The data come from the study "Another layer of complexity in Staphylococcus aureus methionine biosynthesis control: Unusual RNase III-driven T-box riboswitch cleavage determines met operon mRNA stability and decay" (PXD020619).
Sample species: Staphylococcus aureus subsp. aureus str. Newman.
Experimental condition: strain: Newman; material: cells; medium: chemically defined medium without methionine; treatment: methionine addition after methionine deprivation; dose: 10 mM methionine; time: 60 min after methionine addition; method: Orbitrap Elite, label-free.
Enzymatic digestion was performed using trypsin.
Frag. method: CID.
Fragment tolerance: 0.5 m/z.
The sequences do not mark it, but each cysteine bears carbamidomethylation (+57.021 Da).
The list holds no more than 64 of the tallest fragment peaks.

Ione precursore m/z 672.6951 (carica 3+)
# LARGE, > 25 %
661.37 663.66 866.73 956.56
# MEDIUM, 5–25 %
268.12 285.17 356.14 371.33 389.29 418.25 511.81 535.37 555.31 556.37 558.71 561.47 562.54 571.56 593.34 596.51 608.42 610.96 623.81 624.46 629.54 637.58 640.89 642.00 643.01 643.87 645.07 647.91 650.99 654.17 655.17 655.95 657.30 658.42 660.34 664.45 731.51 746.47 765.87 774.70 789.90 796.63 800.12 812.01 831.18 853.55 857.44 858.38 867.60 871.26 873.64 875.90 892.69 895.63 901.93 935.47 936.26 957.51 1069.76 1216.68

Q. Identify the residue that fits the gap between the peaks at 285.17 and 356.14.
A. Measured gap 70.97 versus residue mass 71.04: a match to alanine (A).

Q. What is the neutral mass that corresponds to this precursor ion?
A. 2015.063 Da, where the mass equals 3 times (m/z − 1.00728).

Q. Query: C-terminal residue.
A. That is lysine (K).

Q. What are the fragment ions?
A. 418.25 = y4+, 555.31 = y5+, 796.63 = y7+, 895.63 = y8+, 774.70 = y14++, 831.18 = y15++, 866.73 = y16++, 623.81 = y17+++, 285.17 = b2+, 356.14 = b3+, 511.81 = b9++, 561.47 = b10++, 731.51 = b13++, 800.12 = b14++, 857.44 = y16-H2O++, 610.96 = b11++ or y11-H2O++

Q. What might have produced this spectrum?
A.
- FHALTAHDEVVQLHGTLK (prob. 0.99)

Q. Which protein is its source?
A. Fumarate hydratase class II (fumC, P64172), residues 263 to 280.

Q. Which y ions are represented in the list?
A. y4, y5, y7, y8, y14, y15, y16 and y17.